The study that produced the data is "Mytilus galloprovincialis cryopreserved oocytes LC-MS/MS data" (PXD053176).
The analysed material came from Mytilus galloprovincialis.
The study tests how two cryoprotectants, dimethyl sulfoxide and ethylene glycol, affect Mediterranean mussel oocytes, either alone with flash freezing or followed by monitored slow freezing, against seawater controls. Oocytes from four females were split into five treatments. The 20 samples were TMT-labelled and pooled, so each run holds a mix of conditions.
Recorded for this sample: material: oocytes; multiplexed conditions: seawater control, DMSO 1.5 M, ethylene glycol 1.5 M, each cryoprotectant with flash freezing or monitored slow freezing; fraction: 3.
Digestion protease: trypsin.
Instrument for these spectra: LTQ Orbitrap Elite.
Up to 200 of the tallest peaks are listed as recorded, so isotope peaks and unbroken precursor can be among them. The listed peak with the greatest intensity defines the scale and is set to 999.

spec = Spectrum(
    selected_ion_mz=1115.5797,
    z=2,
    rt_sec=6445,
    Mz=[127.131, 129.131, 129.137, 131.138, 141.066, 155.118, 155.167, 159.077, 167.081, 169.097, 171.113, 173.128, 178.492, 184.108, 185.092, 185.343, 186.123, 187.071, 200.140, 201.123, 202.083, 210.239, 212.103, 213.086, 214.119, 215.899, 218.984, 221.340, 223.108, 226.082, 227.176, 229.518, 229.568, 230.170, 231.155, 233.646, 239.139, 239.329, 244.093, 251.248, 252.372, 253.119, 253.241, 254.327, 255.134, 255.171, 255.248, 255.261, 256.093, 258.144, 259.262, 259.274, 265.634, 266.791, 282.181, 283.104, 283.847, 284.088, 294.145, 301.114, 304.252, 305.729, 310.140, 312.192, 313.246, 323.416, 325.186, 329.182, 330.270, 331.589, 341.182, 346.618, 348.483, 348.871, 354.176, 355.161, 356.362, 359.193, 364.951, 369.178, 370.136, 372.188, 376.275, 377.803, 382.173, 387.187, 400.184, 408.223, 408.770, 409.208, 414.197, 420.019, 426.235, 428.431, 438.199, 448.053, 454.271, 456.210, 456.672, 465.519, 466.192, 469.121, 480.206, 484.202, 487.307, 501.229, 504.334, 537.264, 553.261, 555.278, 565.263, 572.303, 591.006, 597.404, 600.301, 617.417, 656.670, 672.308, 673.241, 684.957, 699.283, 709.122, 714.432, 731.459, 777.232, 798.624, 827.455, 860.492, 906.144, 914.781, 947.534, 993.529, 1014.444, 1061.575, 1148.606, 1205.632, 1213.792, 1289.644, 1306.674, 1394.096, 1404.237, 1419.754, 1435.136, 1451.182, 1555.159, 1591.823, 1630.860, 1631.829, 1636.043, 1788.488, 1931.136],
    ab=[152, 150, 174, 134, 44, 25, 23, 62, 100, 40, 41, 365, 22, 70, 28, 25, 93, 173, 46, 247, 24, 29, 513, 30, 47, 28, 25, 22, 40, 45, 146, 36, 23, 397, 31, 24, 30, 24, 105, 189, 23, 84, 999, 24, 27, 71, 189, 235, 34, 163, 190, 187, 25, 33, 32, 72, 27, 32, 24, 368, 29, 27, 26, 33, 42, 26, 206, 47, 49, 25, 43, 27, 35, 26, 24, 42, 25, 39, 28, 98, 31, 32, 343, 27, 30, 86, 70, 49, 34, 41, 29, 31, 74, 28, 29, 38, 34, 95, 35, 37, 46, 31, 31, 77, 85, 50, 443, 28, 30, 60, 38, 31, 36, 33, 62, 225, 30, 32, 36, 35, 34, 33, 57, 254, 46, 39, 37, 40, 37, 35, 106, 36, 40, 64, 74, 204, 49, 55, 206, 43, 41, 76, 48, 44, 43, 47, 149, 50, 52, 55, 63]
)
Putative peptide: SLGENVPNLTGSNSENIQK[TMT6plex]
Match confidence: 99%
Modifications: a TMT 6/10/11-plex tag on K19; Molecular formula: C90[13C]4H157N26[15N]O35; Calculated monoisotopic mass: 2229.1440 Da; From protein: Filamin (MGAL_10B000650, A0A8B6DL76); Location: 278-296; Protein's organism: Mytilus galloprovincialis; Measured neutral mass: 2229.145 Da
Peak annotations:
504.33 y2
230.17 cleaved tag
301.11 int(GEN)
173.13 a2
376.28 y1
731.46 y4
201.12 b2
617.42 y3
1306.67 y10
325.19 int(PNL)
1205.63 y9
129.14 reporter
258.14 b3
127.13 reporter
129.13 reporter
1630.86 y13
131.14 reporter
947.53 y6
369.18 b4-H2O
387.19 b4
487.31 y2-NH3
484.20 b5-NH3
1419.75 y11
426.24 int(PNLT)
1148.61 y8
283.10 int(GEN-H2O)
400.18 int(GENV)
1061.58 y7
600.30 b6
714.43 y4-NH3
1289.64 y10-NH3
501.23 b5
329.18 int(NLT)
359.19 a4
572.30 a6
414.20 int(LGEN)